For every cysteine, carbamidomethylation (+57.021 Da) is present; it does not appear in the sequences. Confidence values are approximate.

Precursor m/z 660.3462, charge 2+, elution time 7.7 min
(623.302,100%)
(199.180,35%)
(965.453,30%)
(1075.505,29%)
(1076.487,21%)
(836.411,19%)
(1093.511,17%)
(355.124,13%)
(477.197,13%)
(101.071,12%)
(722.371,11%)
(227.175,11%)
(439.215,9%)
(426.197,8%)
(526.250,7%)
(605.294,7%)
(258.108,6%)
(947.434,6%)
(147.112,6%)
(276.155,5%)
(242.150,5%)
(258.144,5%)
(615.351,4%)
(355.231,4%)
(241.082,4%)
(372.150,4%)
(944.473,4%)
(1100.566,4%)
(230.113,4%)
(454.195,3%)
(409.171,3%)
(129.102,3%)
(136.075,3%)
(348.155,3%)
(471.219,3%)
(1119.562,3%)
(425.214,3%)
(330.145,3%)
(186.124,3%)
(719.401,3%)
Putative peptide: LLQENVPSYEK 99%
PTMs: none | Calculated mass: 1318.6769 Da | Mass error: +0.7 ppm | Precursor neutral mass: 1318.678 Da
Assigned peaks:
mz,ion
101.071,immonium Q
129.102,y1-H2O
136.075,immonium Y
147.112,y1
199.180,a2
227.175,b2
230.113,QE-CO internal
242.150,LQ internal
258.108,QE internal
258.144,y2-H2O
276.155,y2
330.145,PSY-H2O internal
348.155,PSY internal
355.231,b3
372.150,QEN internal
439.215,y3
471.219,QENV internal
477.197,PSYE internal
526.250,y4
605.294,y5-H2O
623.302,y5
722.371,y6
836.411,y7
947.434,y8-H2O
965.453,y8
1075.505,y9-H2O
1076.487,y9-NH3
1093.511,y9

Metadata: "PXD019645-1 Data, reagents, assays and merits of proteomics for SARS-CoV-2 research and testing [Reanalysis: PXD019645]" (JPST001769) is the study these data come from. Enzyme used for proteolysis: trypsin. MS instrument: Orbitrap Fusion Lumos.